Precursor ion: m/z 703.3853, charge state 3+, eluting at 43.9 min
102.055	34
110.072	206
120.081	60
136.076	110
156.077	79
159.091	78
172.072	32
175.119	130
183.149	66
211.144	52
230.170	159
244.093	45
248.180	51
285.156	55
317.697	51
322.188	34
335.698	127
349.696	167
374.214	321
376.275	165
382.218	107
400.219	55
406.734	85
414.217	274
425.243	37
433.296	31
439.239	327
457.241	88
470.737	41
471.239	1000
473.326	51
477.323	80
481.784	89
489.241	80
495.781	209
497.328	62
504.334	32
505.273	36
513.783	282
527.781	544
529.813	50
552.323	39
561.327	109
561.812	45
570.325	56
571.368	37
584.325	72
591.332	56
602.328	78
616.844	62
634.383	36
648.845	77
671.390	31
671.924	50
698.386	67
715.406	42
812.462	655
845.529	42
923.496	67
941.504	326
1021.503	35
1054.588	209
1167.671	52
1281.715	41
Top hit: (tmt)-M(ox)LAHENLIEPLLDAGAR, very strong, 99%
Modified residues: a TMT 6/10/11-plex tag on the N-terminus and oxidation on M1
Formula: C89[13C]4H155N24[15N]O28S
Theoretical neutral mass: 2107.1299 Da
Matched intensity: 65%
Neutral mass: 2107.134 Da
Order taken from the database: M1-A3, A14-A16
Fragment ions:
102.055	34 <E immonium>
110.072	206 <H immonium>
120.081	60 <none>
136.076	110 <none>
156.077	79 <none>
159.091	78 <none>
172.072	32 <none>
175.119	130 <y1>
183.149	66 <int PL-CO>
211.144	52 <int PL>
230.170	159 <intact tag>
244.093	45 <int EN>
248.180	51 <none>
285.156	55 <none>
317.697	51 <none>
322.188	34 <int LAH>
335.698	127 <none>
349.696	167 <b4++>
374.214	321 <y4>
376.275	165 <none>
382.218	107 <none>
400.219	55 <none>
406.734	85 <y8++>
414.217	274 <b5++>
425.243	37 <none>
433.296	31 <none>
439.239	327 <none>
457.241	88 <none>
470.737	41 <none>
471.239	1000 <b6++>
473.326	51 <none>
477.323	80 <none>
481.784	89 <none>
489.241	80 <y5>
495.781	209 <none>
497.328	62 <b3-CH4SO>
504.334	32 <none>
505.273	36 <none>
513.783	282 <none>
527.781	544 <b7++>
529.813	50 <none>
552.323	39 <none>
561.327	109 <b3>
561.812	45 <none>
570.325	56 <none>
571.368	37 <none>
584.325	72 <b8++>
591.332	56 <none>
602.328	78 <y6>
616.844	62 <none>
634.383	36 <b4-CH4SO>
648.845	77 <b9++>
671.390	31 <none>
671.924	50 <none>
698.386	67 <b4>
715.406	42 <y7>
812.462	655 <y8>
845.529	42 <none>
923.496	67 <y9-H2O>
941.504	326 <y9>
1021.503	35 <none>
1054.588	209 <y10>
1167.671	52 <y11>
1281.715	41 <y12>

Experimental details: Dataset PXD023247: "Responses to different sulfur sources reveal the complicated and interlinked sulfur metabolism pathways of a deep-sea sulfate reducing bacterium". The sample was taken from Oceanidesulfovibrio marinus. The sample: run type: fraction series; strain: CS1; material: cells. Protease for the digest: trypsin. Fragment spectra were generated by HCD and measured on Q Exactive Plus.